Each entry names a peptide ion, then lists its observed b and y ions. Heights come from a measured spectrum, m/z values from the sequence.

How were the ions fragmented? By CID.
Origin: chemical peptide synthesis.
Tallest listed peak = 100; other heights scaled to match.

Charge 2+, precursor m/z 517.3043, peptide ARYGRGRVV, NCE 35
217.155 4 y2
228.146 12 b2
331.180 3 b6(2+)
373.256 6 y3
391.209 5 b3
403.735 9 y7(2+)
409.231 92 b7(2+)
430.277 29 y4
448.230 8 b4
458.765 100 b8(2+)
481.786 6 y8(2+)
586.378 4 y5
604.331 13 b5
643.400 6 y6
661.353 4 b6
806.463 28 y7

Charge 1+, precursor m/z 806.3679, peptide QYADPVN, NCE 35
292.129 3 b2
329.182 81 y3
363.166 5 b3
444.209 26 y4
478.193 37 b4
515.246 14 y5
575.246 7 b5
674.314 100 b6
678.309 9 y6

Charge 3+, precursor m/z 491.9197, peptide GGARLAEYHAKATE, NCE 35
148.060 4 y1
249.108 6 y2
320.145 10 y3
328.180 3 b7(2+)
328.672 25 y6(2+)
342.188 2 b4
409.711 2 b8(2+)
410.203 61 y7(2+)
448.240 9 y4
455.272 6 b5
474.725 3 y8(2+)
478.241 21 b9(2+)
510.243 1 y9(2+)
513.759 11 b10(2+)
519.277 41 y5
526.310 7 b6
566.785 2 y10(2+)
577.807 10 b11(2+)
613.325 10 b12(2+)
655.352 100 b7
656.336 39 y6
663.849 22 b13(2+)
680.354 1 y12(2+)
818.416 26 b8
819.400 12 y7
955.474 2 b9
1026.512 1 b10

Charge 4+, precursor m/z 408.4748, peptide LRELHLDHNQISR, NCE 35
175.119 9 y1
252.150 5 y4(2+)
262.151 74 y2
293.168 5 b7(3+)
309.172 21 y5(2+)
325.193 47 b5(2+)
328.174 3 y8(3+)
338.854 16 b8(3+)
373.860 26 y9(3+)
375.235 100 y3
376.868 76 b9(3+)
377.701 28 y6(2+)
381.735 16 b6(2+)
399.235 67 b3
419.555 66 b10(3+)
435.215 17 y7(2+)
439.248 17 b7(2+)
457.249 3 b11(3+)
486.260 16 b12(3+)
491.757 88 y8(2+)
503.294 29 y4
507.778 97 b8(2+)
512.319 17 b4
560.286 10 y9(2+)
564.799 71 b9(2+)
617.337 12 y5
628.828 28 b10(2+)
649.378 9 b5
762.462 5 b6
877.489 14 b7

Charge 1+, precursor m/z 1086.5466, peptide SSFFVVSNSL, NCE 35
469.208 2 b4
519.277 12 y5
568.277 17 b5
618.346 8 y6
667.345 54 b6
754.377 21 b7
765.414 10 y7
868.420 25 b8
912.483 6 y8
955.452 100 b9

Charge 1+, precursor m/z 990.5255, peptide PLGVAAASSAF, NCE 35
367.234 14 b4
411.187 3 y4
438.271 29 b5
482.225 2 y5
509.308 45 b6
553.262 3 y6
580.345 74 b7
624.299 12 y7
667.377 55 b8
723.367 3 y8
754.409 50 b9
780.389 14 y9
825.446 100 b10

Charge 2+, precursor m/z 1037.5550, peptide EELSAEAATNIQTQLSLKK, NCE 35
388.292 6 y3
459.209 11 b4
475.324 22 y4
530.246 6 b5
588.408 17 y5
637.377 6 y11(2+)
659.288 17 b6
716.466 17 y6
730.325 17 b7
772.936 11 y14(2+)
801.362 17 b8
808.454 17 y15(2+)
817.514 39 y7
851.970 22 y16(2+)
902.410 17 b9
908.512 33 y17(2+)
945.573 78 y8
964.502 28 b18(2+)
973.034 44 y18(2+)
1016.453 44 b10
1058.657 39 y9
1129.537 22 b11
1172.700 67 y10
1257.596 6 b12
1273.747 94 y11
1344.785 100 y12
1358.643 6 b13
1415.822 78 y13
1544.864 44 y14
1599.786 11 b15
1615.901 11 y15
1702.933 17 y16

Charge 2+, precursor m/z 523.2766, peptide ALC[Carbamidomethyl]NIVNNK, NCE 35
185.128 8 b2
261.156 11 y2
345.159 15 b3
375.199 51 y3
431.216 100 y7(2+)
459.202 8 b4
474.267 64 y4
487.758 9 y8(2+)
572.286 38 b5
587.351 15 y5
671.354 33 b6
701.394 37 y6
785.397 8 b7
861.425 52 y7
899.440 4 b8

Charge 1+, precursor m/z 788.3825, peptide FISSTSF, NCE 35
253.118 10 y2
261.160 16 b2
348.192 37 b3
354.166 9 y3
435.224 24 b4
441.198 16 y4
528.230 97 y5
536.271 88 b5
623.304 100 b6
641.314 9 y6

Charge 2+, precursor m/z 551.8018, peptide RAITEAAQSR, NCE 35
175.119 9 y1
228.146 5 b2
262.151 5 y2
321.682 5 b6(2+)
341.230 9 b3
357.201 7 b7(2+)
381.691 4 y7(2+)
390.210 4 y3
442.277 12 b4
461.247 14 y4
464.746 4 b9(2+)
473.751 11 y9(2+)
532.284 100 y5
571.320 75 b5
642.357 46 b6
661.326 16 y6
713.394 59 b7
762.374 38 y7
841.453 59 b8
875.458 45 y8
928.485 32 b9
946.495 77 y9

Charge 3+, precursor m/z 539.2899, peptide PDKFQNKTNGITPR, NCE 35
175.119 6 y1
213.087 15 b2
243.655 4 y4(2+)
272.172 18 y2
329.188 10 y6(2+)
341.182 21 b3
365.680 3 b6(2+)
373.219 41 y3
379.711 3 y7(2+)
429.727 79 b7(2+)
443.759 12 y8(2+)
480.251 43 b8(2+)
486.303 25 y4
488.250 37 b4
500.780 76 y9(2+)
543.325 22 y5
564.810 26 y10(2+)
565.783 12 b10(2+)
616.309 19 b5
622.325 35 b11(2+)
638.344 100 y11(2+)
657.368 78 y6
672.849 9 b12(2+)
702.391 69 y12(2+)
721.375 6 b13(2+)
730.352 18 b6
758.416 63 y7
759.905 57 y13(2+)
858.447 19 b7
886.510 4 y8
959.495 1 b8
1000.553 4 y9

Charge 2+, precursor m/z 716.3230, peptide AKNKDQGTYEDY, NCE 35
297.108 4 y2
314.182 1 b3
426.151 2 y3
442.277 4 b4
503.751 1 b9(2+)
557.304 14 b5
559.735 10 y9(2+)
568.273 14 b10(2+)
589.214 4 y4
616.757 8 y10(2+)
625.786 100 b11(2+)
680.804 4 y11(2+)
685.363 12 b6
690.262 3 y5
742.384 3 b7
747.283 2 y6
843.432 11 b8
875.342 19 y7
990.369 4 y8
1006.495 11 b9
1118.464 4 y9
1135.538 6 b10
1232.507 13 y10